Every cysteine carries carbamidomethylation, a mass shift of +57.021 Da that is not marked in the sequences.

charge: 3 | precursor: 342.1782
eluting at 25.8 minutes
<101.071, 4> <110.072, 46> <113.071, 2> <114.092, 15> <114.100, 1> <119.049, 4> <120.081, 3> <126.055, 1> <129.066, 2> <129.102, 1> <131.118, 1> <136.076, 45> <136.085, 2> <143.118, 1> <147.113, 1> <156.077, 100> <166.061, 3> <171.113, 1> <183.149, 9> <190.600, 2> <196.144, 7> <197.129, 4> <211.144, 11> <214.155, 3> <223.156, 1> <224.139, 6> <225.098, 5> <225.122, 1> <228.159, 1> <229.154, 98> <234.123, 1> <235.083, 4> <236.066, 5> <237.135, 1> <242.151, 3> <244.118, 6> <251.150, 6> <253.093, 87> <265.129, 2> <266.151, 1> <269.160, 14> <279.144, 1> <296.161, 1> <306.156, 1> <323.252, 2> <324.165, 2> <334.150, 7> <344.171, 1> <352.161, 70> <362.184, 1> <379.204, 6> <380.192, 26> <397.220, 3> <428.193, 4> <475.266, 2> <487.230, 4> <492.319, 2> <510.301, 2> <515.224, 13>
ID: DHVYLQLH - confident, 99%
Modified residues: none
Elemental formula: C47H69N13O13
Explained intensity: 68%
Cleavages seen: 6 of 7
Source protein: Succinate dehydrogenase [ubiquinone] flavoprotein subunit, mitochondrial (SDHA, P31040)
Taxon: Homo sapiens
Stretches of unproven order: D1-H2
Assigned peaks:
immonium Q	101.07
immonium H	110.07
immonium Y	136.08
y1	156.08
y3-NH3++	190.60
int(LQ-CO)	214.16
a2	225.10
b2-H2O	235.08
int(HV)	237.14
int(LQ)	242.15
y2-H2O	251.15
b2	253.09
y2	269.16
a3	324.17
b3-H2O	334.15
b3	352.16
y3-NH3	380.19
y3	397.22
a4	487.23
y4	510.30
b4	515.22

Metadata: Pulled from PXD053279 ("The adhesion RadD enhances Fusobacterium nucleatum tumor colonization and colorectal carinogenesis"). Taxon: Homo sapiens. Experimental condition: strain: HCT116 (prey membrane proteins); material: streptavidin pull-down eluate; genotype: wild type F. nucleatum bait; treatment: bait: biotinylated F. nucleatum membrane proteins. The protease used was trypsin. Instrument = Q Exactive HF; fragmentation = HCD.